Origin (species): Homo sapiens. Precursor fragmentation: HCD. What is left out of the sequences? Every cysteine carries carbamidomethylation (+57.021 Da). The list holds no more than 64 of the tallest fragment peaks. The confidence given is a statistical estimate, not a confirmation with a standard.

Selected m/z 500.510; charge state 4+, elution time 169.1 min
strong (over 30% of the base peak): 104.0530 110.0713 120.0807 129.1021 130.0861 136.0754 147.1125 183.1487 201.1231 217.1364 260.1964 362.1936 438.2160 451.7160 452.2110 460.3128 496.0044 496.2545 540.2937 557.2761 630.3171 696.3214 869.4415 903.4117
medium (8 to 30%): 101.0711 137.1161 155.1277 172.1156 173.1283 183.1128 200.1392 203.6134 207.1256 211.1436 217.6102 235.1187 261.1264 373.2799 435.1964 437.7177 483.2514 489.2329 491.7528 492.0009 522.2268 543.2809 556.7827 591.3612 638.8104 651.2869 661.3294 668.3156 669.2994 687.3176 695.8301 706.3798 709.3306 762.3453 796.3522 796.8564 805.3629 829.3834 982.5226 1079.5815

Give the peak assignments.
101.0711 -> a1; 104.0530 -> M immonium; 110.0713 -> H immonium; 120.0807 -> F immonium; 129.1021 -> y1-H2O; 130.0861 -> y1-NH3; 136.0754 -> Y immonium; 147.1125 -> y1; 173.1283 -> int(SL-CO); 183.1128 -> int(SL-H2O); 183.1487 -> int(PL-CO); 200.1392 -> a2; 201.1231 -> int(SL); 207.1256 -> int(PH-CO); 211.1436 -> int(PL); 217.6102 -> b4-H2O++; 235.1187 -> int(PH); 260.1964 -> y2; 261.1264 -> b5-H2O++; 373.2799 -> y3; 435.1964 -> b4-NH3; 451.7160 -> b8-H2O++; 452.2110 -> b8-NH3++; 460.3128 -> y4; 483.2514 -> y8-NH3++; 489.2329 -> int(PLYD); 496.0044 -> precursor-H2O++++; 496.2545 -> precursor-NH3++++; 522.2268 -> b5-NH3; 540.2937 -> y9++; 556.7827 -> b10-H2O++; 557.2761 -> b10-NH3++; 638.8104 -> b11-NH3++; 668.3156 -> b6-H2O; 669.2994 -> b6-NH3; 695.8301 -> b12-H2O++; 696.3214 -> b12-NH3++; 706.3798 -> y6; 805.3629 -> b14-NH3++; 869.4415 -> y7; 903.4117 -> b8-NH3; 982.5226 -> y8; 1079.5815 -> y9

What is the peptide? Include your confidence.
{"QVSHSFPHPLYDMSLLK": 0.99}

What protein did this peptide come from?
Prostate-specific antigen (KLK3, P07288), residues 91 to 107.

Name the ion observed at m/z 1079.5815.
The ion at m/z 1079.5815 is y9, corresponding to the last 9 residues (PLYDMSLLK), charge 1+.